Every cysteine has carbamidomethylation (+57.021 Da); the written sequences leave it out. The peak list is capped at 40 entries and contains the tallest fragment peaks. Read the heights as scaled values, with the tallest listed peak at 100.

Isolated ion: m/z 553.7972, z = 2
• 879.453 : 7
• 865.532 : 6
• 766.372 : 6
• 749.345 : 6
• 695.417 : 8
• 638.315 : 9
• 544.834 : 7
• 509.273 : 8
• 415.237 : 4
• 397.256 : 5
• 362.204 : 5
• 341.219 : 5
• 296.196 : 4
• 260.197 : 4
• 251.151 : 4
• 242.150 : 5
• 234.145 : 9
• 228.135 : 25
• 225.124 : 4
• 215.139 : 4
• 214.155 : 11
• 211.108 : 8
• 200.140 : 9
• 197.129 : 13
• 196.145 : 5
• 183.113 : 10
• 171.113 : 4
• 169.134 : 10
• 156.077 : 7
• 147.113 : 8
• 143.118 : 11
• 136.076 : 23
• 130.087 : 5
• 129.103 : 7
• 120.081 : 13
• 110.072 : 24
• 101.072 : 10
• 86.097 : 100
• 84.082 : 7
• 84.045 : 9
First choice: LNLQEFQSK [confident, 99%]
PTMs: none; Mass error: +2.8 ppm; Explained intensity: 64%; Observed mass: 1105.580 Da; Residues whose order the peaks leave open: L1-N2
Interpreted peaks:
147.113: y1
234.145: y2
362.204: y3
509.273: y4
638.315: y5
766.372: y6
879.453: y7
228.135: b2
341.219: b3
129.103: y1-H2O
130.087: y1-NH3
749.345: y6-NH3
211.108: b2-NH3
200.140: a2
214.155: int(LQ-CO)
242.150: int(LQ)
84.045: E-H2O immonium
84.082: K-NH3 immonium
86.097: L/I immonium
101.072: Q immonium
120.081: F immonium

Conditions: Proteins were cut into peptides with trypsin. Fragmentation used: HCD.